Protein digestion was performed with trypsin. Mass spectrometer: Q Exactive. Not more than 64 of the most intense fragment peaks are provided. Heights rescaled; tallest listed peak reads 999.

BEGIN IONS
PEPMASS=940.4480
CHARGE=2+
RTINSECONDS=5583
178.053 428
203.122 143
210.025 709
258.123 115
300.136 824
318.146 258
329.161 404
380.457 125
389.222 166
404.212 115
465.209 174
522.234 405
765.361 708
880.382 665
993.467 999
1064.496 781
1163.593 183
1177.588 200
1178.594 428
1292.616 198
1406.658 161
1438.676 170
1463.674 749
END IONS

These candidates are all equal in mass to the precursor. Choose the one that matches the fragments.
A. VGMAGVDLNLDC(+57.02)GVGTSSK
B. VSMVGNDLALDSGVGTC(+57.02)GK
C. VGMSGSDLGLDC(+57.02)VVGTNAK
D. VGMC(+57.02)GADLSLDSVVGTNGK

B, peptide VSMVGNDLALDSGVGTC(+57.02)GK. Match counts for b and y ions: 0 for A, 11 for B, 0 for C and 0 for D.

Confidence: 0.99
Ions assigned: 993.467 is y10 | 300.136 is b3-H2O | 1064.496 is y11 | 1463.674 is y15 | 765.361 is y8 | 880.382 is y9 | 522.234 is y5 | 318.146 is b3 | 1177.588 is y12 | 1292.616 is y13 | 465.209 is y4 | 1406.658 is y14